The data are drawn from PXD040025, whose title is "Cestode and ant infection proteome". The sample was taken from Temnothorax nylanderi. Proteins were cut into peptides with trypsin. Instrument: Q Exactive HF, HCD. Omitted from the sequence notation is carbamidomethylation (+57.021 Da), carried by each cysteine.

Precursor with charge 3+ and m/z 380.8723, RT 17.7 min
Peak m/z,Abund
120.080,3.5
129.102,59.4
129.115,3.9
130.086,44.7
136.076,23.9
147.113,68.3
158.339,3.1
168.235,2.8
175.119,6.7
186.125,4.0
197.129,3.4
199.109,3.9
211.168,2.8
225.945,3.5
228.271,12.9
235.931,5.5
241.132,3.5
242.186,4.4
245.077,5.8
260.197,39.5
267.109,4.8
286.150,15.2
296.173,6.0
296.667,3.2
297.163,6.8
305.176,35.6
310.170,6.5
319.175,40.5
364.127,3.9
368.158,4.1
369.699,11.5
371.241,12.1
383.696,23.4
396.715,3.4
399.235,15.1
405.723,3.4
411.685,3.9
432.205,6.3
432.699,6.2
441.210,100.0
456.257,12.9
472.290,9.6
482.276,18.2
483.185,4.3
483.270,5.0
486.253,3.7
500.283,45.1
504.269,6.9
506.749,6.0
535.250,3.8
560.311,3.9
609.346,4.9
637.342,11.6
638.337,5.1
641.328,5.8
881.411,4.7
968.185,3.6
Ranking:
1) REITHEDIK 99%
Formula: C48H81N15O17
Calculated monoisotopic mass: 1139.5935 Da
Mass error: +1.4 ppm
Explained intensity: 74%
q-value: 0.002
Peptide ends: one end was not made by the enzyme
Residues whose order the peaks leave open: R1-E2
Assigned peaks: 441.210: b7^2 | 147.113: y1 | 129.102: y1-H2O | 500.283: b4 | 130.086: y1-NH3 | 319.175: b5^2 | 260.197: y2 | 383.696: b6^2 | 482.276: b4-H2O | 286.150: b2 | 399.235: b3 | 371.241: a3 | 637.342: b5 | 472.290: a4 | 504.269: y4 | 310.170: b5-H2O^2 | 432.205: b7-H2O^2 | 432.699: b7-NH3^2 | 245.077: internal ED | 641.328: y5 | 609.346: a5 | 267.109: internal HE | 881.411: b7 | 242.186: y2-H2O | 483.185: internal THED | 368.158: internal THE | 129.115: a1 | 486.253: y4-H2O